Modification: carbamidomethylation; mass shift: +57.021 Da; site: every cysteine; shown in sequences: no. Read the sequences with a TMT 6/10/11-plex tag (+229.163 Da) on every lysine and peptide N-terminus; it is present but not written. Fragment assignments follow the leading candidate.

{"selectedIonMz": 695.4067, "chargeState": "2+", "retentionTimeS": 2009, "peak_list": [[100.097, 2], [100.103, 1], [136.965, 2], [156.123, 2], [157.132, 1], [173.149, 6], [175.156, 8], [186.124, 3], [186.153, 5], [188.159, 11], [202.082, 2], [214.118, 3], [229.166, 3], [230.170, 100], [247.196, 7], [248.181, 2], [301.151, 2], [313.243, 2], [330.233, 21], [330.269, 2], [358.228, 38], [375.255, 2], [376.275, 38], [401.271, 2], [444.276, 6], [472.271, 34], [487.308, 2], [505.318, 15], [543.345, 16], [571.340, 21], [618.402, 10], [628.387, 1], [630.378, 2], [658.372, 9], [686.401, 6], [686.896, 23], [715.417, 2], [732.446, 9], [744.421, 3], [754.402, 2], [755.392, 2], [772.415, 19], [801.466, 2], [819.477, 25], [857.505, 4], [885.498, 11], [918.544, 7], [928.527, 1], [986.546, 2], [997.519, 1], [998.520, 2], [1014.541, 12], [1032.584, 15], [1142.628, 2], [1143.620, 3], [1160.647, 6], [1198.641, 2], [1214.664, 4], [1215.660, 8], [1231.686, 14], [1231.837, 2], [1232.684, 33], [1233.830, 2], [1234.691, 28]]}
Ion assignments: y1 +K = 376.275, y2 +E = 505.318, y3 +L = 618.402, y4 +N = 732.446, y5 +S = 819.477, y6 +V = 918.544, y7 +N = 1032.584, b1 +Q = 358.228, b2 +N = 472.271, b3 +V = 571.340, b4 +S = 658.372, b5 +N = 772.415, b6 +L = 885.498, b7 +E = 1014.541, y2-H2O = 487.308, y4-NH3 = 715.417, y5-H2O = 801.466, b5-H2O = 754.402, b5-NH3 = 755.392, b7-NH3 = 997.519, a1 = 330.233, a2 = 444.276, a3 = 543.345, a4 = 630.378, a5 = 744.421, a6 = 857.505, a7 = 986.546, p-H2O²⁺ = 686.401, p-NH3²⁺ = 686.896, internal NV-CO = 186.124, internal SN = 202.082, internal NV = 214.118, internal NVS = 301.151, cleaved tag = 230.170, b7-NH3 M+1 = 998.520
Leading candidate: QNVSNLEK
Assignment confidence: high
Calculated mass: 1388.8029 Da
Error: -2.9 ppm
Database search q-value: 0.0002
Protein match: Myosin, heavy chain 11a, smooth muscle (MYH11, A0A669CGZ8)
Residues: 1448-1455
Species: Oreochromis niloticus
Observed mass: 1388.799 Da
Stretches of unproven order: none

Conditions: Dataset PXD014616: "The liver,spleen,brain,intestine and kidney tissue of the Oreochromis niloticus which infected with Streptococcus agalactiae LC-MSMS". Sample species: Oreochromis niloticus niloticus. Cleavage enzyme: trypsin. Acquisition: HCD on Q Exactive.